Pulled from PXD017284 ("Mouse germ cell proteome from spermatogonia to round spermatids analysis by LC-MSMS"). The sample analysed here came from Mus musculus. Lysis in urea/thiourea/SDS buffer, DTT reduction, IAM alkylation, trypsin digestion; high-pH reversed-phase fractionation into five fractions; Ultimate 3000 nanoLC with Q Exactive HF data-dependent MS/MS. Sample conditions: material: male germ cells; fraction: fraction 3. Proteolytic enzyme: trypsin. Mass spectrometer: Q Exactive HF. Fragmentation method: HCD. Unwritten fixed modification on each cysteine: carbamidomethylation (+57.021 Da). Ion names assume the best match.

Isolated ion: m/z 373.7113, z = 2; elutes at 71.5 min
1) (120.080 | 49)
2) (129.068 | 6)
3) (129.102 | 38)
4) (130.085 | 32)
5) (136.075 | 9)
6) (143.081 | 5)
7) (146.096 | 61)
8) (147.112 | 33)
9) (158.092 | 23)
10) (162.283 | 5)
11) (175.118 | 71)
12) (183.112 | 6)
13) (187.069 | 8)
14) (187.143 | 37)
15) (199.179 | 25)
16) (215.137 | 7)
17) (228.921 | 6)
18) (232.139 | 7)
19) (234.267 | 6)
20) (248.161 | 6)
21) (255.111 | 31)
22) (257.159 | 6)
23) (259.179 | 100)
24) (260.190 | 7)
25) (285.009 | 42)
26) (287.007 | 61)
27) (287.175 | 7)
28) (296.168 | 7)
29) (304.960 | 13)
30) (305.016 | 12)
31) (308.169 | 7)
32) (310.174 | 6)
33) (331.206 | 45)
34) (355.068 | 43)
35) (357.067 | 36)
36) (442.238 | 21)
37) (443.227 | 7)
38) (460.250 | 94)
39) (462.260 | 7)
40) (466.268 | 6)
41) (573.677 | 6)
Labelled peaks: y1 = 175.118; y2 = 232.139; y3 = 331.206; y4 = 460.250; y1-NH3 = 158.092; y4-H2O = 442.238; y4-NH3 = 443.227; b2-NH3 = 183.112; a3 = 259.179
Top candidate: KASEVGR (probable, 95%)
Mods: none
Molecular formula: C30H55N11O11
Calculated mass: 745.4083 Da
Error: -0.3 ppm
Share of listed intensity explained: 37%
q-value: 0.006
Order not fixed by the main ion series: K1-S3